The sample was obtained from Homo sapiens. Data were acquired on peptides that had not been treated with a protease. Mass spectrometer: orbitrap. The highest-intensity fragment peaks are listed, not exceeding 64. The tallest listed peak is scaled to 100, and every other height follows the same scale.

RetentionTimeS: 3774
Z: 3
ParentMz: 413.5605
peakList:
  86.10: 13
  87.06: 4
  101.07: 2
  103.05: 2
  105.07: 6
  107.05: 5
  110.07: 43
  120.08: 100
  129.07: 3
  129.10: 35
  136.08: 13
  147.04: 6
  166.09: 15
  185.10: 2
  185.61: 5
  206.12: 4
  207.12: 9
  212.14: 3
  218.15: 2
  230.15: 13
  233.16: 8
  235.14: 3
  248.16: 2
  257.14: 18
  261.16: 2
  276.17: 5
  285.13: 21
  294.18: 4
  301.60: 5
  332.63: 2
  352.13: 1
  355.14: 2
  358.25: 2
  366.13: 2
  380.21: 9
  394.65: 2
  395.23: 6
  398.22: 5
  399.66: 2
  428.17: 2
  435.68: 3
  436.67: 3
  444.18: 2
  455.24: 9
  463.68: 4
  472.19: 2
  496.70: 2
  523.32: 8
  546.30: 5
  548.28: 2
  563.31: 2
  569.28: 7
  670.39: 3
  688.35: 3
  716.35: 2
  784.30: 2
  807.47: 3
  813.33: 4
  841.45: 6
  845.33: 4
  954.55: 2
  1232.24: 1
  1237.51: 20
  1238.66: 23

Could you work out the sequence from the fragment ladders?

For the precursor at m/z 413.5605 in charge state 3+, the neutral mass is 1237.660 Da.

y fragments, read from the C-terminus, starting with one water and one proton (19.018):
y1 166.09: +147.07 = F
y2 294.18: +128.09 = K
y3 395.23: +101.05 = T
y4 523.32: +128.09 = K
y5 670.39: +147.07 = F
y7 841.45: +171.06 = a gap (could be G + N, in either order)
y8 954.55: +113.10 = L/I
Whole peptide (MH+) minus the last y ion: 284.12 = a gap (could be F + H, in either order)

b series (read from the N-terminus; start 1.007, a proton):
b2 285.13: +284.12 = a gap (could be F + H, in either order)
b3 398.22: +113.09 = L/I
b4 455.24: +57.02 = G
b5 569.28: +114.04 = N
b6 716.35: +147.07 = F

These steps get as far as (284.12 Da)LGNFKTKF, leaving the gaps open. L is written for L/I.

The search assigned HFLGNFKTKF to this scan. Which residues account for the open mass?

Gap 284.12 -> HF (284.127)
Total: 1237.661 Da calculated, 1237.660 Da from the precursor.

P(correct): 99%
What each peak is: 166.09 = y1, 294.18 = y2, 395.23 = y3, 523.32 = y4, 670.39 = y5, 841.45 = y7, 954.55 = y8, 285.13 = b2, 398.22 = b3, 455.24 = b4, 569.28 = b5, 716.35 = b6, 276.17 = y2-H2O, 380.21 = b3-H2O, 257.14 = a2, 688.35 = a6, 1238.66 = precursor, 212.14 = int. KT-H2O, 230.15 = int. KT, 233.16 = int. FL-CO, 261.16 = int. FL, 358.25 = int. KTK, 86.10 = imm. L/I, 87.06 = imm. N, 110.07 = imm. H, 120.08 = imm. F